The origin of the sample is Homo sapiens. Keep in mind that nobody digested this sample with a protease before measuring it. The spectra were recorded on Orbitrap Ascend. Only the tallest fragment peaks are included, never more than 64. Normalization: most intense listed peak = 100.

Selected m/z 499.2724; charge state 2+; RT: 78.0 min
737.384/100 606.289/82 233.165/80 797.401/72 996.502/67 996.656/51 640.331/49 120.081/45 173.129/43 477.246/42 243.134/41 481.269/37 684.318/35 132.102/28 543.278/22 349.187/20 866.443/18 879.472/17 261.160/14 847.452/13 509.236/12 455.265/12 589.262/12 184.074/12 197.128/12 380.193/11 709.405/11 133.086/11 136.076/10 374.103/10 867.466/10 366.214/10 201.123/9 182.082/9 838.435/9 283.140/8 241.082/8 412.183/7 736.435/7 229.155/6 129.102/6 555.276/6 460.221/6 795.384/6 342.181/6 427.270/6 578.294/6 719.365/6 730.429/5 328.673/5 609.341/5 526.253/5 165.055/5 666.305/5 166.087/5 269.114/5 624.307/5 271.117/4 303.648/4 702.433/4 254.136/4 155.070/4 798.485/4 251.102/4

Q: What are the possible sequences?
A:
1) FLPPPGQEL 99%

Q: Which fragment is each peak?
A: y1 at 132.102, y5 at 543.278, y6 at 640.331, b2 at 261.160, b4 at 455.265, b6 at 609.341, b8 at 866.443, y2-H2O at 243.134, y5-NH3 at 526.253, a2 at 233.165, a4 at 427.270, int. PGQ at 283.140, int. PPPG at 349.187, int. PPGQ at 380.193, int. PGQE at 412.183, int. PPPGQ at 477.246, int. PPGQE at 509.236, int. PPPGQE at 606.289, imm F at 120.081

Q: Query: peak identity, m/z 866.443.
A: The peak at m/z 866.443 is the ion b8, which here means the first 8 residues (FLPPPGQE), charge 1+.

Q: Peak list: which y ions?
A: y1, y5 and y6.

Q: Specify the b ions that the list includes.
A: b2, b4, b6 and b8.